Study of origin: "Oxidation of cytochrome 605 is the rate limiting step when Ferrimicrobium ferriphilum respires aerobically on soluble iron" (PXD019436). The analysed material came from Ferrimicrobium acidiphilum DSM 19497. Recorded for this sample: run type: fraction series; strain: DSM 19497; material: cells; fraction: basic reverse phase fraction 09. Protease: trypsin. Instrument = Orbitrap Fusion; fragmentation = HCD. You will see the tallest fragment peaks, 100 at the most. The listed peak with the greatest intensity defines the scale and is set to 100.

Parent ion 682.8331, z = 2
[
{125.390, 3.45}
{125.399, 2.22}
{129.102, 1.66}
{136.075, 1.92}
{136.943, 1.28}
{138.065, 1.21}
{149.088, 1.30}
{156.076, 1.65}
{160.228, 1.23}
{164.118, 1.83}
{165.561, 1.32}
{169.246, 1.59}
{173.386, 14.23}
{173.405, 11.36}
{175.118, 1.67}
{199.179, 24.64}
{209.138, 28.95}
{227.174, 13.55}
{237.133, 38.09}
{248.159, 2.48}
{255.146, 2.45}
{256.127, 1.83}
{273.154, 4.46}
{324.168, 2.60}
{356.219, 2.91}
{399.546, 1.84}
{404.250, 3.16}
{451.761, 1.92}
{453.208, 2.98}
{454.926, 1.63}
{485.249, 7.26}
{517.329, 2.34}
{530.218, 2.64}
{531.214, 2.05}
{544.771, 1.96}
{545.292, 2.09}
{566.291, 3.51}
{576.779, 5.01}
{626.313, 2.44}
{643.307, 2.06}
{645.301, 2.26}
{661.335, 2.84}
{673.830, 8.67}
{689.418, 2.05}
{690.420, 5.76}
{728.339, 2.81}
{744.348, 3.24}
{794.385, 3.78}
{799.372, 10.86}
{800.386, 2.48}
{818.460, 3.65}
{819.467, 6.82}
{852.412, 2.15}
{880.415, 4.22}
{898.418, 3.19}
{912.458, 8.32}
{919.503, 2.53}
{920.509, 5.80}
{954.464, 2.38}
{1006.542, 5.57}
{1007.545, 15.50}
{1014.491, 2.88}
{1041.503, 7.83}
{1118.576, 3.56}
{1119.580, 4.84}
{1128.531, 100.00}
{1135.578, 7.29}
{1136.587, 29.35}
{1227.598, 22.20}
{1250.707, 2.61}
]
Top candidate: HVSELAQDYFR
Match confidence: firm
Mods: none | Formula: C61H89N17O19 | Theoretical neutral mass: 1363.6521 Da | Precursor mass error: -0.3 ppm | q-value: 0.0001 | Source protein: Methionine synthase (metH, A0A0D8FYZ1)
Labelled peaks:
imm. Y	136.075
y1	175.118
a2	209.138
b2	237.133
b3	324.168
b4	453.208
y3	485.249
b5	566.291
precursor-18^2+	673.830
y5	728.339
y6	799.372
b8	880.415
y7	912.458
y8	1041.503
y9	1128.531
y10	1227.598
Likely also present: LIESTETALGVTK [z=2] - b2 227.174, y2 248.159, b3 356.219, y4 404.250, y7 689.418, y8 818.460, y9 919.503, y10 1006.542, y11 1135.578